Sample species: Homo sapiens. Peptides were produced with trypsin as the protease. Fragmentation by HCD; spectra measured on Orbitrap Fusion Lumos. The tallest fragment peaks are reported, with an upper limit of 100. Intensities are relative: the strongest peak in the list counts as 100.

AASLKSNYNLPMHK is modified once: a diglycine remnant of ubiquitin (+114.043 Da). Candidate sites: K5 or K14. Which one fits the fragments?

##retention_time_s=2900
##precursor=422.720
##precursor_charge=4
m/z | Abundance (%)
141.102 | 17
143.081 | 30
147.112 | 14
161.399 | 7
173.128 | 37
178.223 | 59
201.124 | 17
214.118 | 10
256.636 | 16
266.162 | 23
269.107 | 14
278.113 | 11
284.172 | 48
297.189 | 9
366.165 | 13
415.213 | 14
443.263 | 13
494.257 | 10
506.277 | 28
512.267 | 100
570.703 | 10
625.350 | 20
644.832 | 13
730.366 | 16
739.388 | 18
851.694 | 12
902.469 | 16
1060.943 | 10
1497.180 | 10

y2 at 284.172, y4 at 512.267 and y5 at 625.350: consistent with K5, not with K14. The peptide is AASLK[+114.0429]SNYNLPMHK; the site is K5.

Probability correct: 0.99
Fragment assignments: 143.081 -> b2, 147.112 -> y1, 173.128 -> int SL-CO, 201.124 -> int SL, 256.636 -> y4²⁺, 266.162 -> y2-H2O, 269.107 -> int MH, 278.113 -> int NY, 284.172 -> y2, 415.213 -> y3, 443.263 -> int SLK[+114.0429], 494.257 -> y4-H2O, 512.267 -> y4, 625.350 -> y5, 739.388 -> y6, 902.469 -> y7